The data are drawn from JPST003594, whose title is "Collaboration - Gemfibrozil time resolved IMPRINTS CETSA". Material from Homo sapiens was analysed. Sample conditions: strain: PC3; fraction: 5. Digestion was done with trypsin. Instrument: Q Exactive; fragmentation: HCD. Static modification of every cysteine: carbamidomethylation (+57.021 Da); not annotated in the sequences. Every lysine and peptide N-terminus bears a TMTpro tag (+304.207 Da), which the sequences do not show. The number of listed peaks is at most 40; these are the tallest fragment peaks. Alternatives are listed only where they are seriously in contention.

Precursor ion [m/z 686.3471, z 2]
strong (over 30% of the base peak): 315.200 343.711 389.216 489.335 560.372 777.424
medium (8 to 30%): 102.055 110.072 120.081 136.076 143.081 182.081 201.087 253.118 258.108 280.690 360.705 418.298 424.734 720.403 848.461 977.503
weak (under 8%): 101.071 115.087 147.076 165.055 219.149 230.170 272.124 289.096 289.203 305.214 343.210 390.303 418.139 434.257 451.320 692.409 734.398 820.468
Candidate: LAACGAEAAAY 0.99
Modified residues: only the fixed ones
Formula: C53[13C]7H95N13[15N]2O19S
Bonds covered: 9 of 10
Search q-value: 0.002
Taxon: Homo sapiens
Specificity: one end was not made by the enzyme
Order not fixed by the main ion series: none
Annotated peaks:
182.081: y1
253.118: y2
418.298: b1
489.335: b2
560.372: b3
720.403: b4
777.424: b5
848.461: b6
977.503: b7
390.303: a1
692.409: a4
820.468: a6
258.108: int GAE
272.124: int AEA
289.096: int ACG
418.139: int CGAE
102.055: Imm-E
136.076: Imm-Y
305.214: tag ion